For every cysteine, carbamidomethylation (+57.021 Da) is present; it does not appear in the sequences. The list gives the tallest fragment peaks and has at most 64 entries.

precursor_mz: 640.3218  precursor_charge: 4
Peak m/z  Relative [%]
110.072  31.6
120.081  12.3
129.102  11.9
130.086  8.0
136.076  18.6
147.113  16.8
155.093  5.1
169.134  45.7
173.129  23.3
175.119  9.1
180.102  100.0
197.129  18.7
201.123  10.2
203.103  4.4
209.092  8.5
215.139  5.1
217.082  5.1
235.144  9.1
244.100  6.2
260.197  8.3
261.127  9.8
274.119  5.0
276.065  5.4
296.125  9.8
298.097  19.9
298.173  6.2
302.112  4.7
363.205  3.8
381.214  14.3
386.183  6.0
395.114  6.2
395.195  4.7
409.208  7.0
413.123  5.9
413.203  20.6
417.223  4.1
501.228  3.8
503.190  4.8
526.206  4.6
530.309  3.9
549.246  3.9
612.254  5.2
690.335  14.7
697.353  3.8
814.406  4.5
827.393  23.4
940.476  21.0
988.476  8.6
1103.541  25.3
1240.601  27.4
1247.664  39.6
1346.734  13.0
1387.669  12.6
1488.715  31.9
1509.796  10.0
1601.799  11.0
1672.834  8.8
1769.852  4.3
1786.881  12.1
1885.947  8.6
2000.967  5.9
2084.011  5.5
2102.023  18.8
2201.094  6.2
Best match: IM(ox)PVTDVNAITFHYLHCIQNR
Est. probability: 0.99
PTMs: oxidation on M2 | Formula: C113H176N32O32S2 | Theoretical neutral mass: 2557.2570 Da | Mass error: +0.4 ppm | Explained intensity: 45% | Bonds covered: 18 of 20 | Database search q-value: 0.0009 | Residues whose order the peaks leave open: I1-M2, Q19-N20
Fragment annotation:
y11 1488.715
H immonium 110.072
y9 1240.601
y8 1103.541
y6 827.393
y7 940.476
int. PVTD 413.203
y17 2102.023
b2-CH4SO 197.129
Y immonium 136.076
y5 690.335
y10 1387.669
F immonium 120.081
y14 1786.881
y12 1601.799
b2 261.127
y1 175.119
y13 1672.834
y15 1885.947
y18 2201.094
int. TFH 386.183
y16 2000.967
y17-H2O 2084.011
y14-NH3 1769.852
y3 417.223
y4 530.309
int. TFHY 549.246

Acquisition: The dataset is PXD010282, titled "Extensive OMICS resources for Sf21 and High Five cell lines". Organisms in this study: Spodoptera frugiperda and Trichoplusia ni. The sample: strain: Sf21; material: cells; extract: tryptic peptides, high pH reversed-phase prefractionated; method: MaxQuant Andromeda peak list, HCD FTMS. Proteolysis: trypsin. The peak lists were processed by MaxQuant, which moves fragments of known charge to their 1+ m/z.